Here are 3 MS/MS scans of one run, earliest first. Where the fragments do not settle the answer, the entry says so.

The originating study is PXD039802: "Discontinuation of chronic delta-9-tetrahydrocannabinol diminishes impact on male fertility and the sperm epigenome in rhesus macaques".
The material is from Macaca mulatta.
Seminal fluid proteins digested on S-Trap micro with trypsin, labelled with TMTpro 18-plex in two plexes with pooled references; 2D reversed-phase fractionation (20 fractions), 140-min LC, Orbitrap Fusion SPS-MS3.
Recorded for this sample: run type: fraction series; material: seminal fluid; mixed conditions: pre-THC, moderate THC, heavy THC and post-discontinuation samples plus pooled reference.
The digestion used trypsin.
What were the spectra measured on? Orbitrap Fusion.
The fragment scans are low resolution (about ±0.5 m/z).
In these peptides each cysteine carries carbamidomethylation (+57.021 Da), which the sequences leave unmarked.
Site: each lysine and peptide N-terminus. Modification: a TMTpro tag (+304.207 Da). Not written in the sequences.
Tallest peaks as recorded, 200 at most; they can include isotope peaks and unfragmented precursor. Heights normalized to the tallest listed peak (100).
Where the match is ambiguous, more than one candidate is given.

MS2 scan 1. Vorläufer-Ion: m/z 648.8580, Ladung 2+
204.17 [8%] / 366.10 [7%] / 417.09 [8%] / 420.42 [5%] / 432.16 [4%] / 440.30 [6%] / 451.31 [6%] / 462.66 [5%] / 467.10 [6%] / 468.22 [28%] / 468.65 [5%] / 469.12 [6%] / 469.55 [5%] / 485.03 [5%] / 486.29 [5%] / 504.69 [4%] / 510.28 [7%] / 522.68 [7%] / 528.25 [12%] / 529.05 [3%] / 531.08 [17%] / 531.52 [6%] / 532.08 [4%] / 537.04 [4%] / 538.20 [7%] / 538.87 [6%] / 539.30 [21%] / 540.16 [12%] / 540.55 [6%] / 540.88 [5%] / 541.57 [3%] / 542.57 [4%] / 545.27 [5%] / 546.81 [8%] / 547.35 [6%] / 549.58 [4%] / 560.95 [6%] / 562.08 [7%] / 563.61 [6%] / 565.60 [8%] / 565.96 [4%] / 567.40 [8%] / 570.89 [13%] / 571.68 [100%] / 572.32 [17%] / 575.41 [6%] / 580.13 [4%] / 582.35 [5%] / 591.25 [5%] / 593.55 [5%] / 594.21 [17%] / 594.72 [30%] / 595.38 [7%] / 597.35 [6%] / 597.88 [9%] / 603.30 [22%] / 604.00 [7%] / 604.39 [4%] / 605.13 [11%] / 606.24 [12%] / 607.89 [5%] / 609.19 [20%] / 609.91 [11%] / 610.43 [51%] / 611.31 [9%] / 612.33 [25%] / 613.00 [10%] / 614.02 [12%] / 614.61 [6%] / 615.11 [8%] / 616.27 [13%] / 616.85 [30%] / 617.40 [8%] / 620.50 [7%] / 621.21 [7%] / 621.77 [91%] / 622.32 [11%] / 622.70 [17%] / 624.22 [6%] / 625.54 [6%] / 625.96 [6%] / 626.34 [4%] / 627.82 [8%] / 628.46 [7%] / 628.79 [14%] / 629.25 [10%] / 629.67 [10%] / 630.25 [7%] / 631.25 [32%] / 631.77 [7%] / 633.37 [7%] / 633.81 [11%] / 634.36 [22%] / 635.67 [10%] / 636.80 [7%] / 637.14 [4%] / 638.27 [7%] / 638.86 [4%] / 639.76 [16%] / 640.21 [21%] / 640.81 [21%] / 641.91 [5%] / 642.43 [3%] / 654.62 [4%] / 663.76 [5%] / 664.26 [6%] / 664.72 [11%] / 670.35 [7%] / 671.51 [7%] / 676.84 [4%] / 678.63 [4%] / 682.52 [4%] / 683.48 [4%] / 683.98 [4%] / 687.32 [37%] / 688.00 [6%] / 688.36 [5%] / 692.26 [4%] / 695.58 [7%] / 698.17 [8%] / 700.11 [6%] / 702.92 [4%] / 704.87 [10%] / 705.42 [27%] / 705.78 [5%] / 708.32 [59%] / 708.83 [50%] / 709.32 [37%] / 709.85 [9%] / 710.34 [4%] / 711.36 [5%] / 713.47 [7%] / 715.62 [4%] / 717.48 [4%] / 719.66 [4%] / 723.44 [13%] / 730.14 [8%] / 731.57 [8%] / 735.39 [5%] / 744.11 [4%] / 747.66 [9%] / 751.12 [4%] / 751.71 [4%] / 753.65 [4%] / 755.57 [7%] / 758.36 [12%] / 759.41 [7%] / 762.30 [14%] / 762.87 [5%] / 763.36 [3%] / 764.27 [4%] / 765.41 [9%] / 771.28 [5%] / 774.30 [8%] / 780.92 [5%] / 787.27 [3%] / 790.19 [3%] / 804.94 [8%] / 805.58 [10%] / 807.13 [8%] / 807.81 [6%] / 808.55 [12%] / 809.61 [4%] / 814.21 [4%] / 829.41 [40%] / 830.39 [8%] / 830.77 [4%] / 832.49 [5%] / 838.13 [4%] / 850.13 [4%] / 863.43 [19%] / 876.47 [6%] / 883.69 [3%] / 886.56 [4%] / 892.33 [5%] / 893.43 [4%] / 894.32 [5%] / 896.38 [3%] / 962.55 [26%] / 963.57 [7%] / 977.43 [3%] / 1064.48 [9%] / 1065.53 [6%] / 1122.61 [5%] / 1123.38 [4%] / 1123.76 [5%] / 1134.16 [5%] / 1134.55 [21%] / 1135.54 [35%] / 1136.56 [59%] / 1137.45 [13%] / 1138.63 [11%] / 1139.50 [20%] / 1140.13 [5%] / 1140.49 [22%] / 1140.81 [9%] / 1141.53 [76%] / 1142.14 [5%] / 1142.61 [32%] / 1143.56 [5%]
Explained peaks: 687.32 (y6), 758.36 (y7), 829.41 (y8), 468.22 (b1), 539.30 (b2), 610.43 (b3), 863.43 (b6), 962.55 (b7), 1122.61 (b8), 440.30 (a1), 582.35 (a3), 639.76 (precursor-H2O++), 611.31 (b3 M+1), 759.41 (y7 M+1), 830.39 (y8 M+1), 963.57 (b7 M+1)
Peptide matches:
  YAAPGVVCR [very likely]
Modified residues: only the fixed ones

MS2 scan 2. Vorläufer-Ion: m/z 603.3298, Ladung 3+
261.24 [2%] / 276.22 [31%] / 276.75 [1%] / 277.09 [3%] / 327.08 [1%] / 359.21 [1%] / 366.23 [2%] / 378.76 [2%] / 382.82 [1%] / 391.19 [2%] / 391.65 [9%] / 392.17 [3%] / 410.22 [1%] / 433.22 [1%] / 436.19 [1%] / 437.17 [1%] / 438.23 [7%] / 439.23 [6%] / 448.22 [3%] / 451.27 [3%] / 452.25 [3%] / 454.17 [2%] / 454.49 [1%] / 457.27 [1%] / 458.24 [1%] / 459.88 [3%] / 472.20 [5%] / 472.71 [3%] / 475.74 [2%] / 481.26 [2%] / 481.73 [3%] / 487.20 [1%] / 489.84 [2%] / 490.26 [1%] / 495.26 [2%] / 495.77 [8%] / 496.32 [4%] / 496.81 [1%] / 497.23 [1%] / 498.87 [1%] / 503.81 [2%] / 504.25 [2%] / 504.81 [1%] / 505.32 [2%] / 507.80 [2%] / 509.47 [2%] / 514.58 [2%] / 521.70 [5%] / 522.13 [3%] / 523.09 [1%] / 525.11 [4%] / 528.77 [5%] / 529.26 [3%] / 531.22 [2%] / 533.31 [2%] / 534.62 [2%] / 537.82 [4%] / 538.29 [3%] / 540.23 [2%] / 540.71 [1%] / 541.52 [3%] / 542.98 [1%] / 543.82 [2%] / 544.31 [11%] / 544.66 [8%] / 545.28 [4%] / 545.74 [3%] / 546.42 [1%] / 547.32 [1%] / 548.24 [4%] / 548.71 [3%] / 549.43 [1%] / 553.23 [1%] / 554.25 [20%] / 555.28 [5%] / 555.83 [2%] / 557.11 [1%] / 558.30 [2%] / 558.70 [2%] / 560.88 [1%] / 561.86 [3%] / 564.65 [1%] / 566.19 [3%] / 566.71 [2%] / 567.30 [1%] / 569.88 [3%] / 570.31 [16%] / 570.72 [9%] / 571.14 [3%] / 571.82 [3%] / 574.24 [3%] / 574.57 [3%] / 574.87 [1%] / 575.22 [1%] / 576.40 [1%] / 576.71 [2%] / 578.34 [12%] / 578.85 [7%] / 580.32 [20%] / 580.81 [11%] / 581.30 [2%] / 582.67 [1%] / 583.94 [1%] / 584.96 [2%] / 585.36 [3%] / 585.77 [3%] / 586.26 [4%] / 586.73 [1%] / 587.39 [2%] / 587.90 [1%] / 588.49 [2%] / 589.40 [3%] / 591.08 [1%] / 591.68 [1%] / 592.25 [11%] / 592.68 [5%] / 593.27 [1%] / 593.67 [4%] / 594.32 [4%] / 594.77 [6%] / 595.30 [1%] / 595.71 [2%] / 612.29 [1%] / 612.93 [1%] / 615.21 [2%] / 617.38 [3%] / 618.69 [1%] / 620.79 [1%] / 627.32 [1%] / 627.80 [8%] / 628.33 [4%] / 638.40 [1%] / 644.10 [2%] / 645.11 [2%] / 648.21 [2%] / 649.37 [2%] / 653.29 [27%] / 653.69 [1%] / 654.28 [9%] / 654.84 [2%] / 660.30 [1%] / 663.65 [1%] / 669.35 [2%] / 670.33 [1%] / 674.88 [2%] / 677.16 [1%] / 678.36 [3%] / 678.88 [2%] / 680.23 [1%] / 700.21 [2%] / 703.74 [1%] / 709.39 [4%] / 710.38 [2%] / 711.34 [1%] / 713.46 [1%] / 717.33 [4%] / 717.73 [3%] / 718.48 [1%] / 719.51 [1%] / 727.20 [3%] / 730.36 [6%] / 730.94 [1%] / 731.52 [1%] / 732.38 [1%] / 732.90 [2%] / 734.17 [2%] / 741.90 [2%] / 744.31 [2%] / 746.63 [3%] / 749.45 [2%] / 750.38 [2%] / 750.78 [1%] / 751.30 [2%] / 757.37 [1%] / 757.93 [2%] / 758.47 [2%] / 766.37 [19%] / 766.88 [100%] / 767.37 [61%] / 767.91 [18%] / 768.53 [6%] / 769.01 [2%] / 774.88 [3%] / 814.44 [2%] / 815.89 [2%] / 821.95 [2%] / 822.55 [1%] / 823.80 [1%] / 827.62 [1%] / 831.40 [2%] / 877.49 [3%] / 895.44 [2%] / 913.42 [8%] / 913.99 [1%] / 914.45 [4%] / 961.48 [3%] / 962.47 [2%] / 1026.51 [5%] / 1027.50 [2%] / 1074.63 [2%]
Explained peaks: 451.27 (y1), 538.29 (y2), 653.29 (y3), 766.37 (y4), 913.42 (y5), 578.34 (b8++), 570.31 (y7-H2O++)
Peptide matches:
  ATSSLMM(+15.99)LDSK [likely]
  DIPWPEGEEK [long shot]

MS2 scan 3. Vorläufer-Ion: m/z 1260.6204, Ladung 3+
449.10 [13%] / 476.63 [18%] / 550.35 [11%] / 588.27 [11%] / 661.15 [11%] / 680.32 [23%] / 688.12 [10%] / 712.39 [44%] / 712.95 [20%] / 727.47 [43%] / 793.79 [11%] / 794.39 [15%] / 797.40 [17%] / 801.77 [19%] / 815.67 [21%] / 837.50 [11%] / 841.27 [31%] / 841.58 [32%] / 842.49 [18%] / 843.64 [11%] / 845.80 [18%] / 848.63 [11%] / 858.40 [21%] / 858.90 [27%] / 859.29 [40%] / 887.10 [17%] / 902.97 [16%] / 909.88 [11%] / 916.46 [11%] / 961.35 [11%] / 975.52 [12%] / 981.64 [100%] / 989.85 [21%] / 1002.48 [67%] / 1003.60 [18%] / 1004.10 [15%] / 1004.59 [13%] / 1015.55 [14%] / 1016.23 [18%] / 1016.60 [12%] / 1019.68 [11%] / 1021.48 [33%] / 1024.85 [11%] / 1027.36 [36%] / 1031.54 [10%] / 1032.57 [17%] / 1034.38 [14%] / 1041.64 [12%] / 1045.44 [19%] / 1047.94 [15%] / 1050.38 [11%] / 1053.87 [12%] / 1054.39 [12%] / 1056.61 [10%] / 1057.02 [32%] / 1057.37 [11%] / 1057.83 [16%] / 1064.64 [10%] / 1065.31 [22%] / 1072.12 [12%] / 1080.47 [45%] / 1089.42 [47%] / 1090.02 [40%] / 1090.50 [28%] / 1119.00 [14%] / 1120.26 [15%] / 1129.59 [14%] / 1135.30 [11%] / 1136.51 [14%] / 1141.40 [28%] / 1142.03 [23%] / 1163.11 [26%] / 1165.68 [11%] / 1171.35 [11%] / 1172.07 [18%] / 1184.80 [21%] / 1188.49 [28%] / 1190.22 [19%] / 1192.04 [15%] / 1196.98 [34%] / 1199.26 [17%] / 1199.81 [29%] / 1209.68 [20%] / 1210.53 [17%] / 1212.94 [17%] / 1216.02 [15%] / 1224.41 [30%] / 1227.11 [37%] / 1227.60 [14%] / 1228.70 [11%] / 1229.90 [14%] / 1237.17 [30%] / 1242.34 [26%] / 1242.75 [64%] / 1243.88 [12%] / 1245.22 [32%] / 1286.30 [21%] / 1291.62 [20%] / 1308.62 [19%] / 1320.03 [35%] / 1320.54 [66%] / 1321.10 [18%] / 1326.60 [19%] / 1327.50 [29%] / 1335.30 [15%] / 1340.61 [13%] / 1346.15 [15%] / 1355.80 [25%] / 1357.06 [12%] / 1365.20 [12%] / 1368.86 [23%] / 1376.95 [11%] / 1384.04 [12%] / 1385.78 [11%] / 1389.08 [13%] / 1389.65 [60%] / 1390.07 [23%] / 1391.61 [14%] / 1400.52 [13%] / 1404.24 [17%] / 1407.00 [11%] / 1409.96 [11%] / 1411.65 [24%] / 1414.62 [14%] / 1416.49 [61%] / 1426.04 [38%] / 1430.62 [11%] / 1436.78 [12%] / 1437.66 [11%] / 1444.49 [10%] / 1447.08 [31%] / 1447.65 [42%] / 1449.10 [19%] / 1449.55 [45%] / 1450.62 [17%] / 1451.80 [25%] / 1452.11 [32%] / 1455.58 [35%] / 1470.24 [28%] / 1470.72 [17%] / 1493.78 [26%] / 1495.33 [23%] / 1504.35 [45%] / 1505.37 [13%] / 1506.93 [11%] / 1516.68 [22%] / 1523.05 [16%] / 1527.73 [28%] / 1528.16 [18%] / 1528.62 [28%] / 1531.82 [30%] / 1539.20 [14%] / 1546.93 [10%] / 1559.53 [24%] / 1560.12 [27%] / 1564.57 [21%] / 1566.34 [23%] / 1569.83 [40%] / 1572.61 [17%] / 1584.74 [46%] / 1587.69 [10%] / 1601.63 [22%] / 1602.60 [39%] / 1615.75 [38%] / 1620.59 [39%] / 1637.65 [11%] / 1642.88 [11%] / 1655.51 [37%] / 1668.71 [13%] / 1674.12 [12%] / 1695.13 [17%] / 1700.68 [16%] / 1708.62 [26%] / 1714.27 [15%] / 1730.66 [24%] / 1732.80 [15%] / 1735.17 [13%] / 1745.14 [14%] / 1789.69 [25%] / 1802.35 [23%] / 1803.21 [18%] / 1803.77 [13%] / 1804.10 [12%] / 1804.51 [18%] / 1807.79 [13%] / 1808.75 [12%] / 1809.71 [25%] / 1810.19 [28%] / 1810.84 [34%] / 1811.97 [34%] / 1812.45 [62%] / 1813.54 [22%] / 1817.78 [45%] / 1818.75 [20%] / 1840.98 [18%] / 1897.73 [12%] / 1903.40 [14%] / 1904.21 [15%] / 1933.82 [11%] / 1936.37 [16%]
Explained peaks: 841.58 (y7), 1027.36 (y9), 1326.60 (y12), 1455.58 (y13), 1602.60 (y14), 909.88 (y16++), 1933.82 (y17), 712.39 (b8++), 981.64 (b12++), 1089.42 (b14++), 1163.11 (b15++), 1227.60 (b16++), 1320.54 (b18++), 1470.24 (b21++), 1527.73 (b22++), 1584.74 (b23++), 842.49 (y7 M+1)
Peptide matches:
  GSLVKDSQYEMDSEFEGELADDLAGFYR [near certain]
Modified residues: only the fixed ones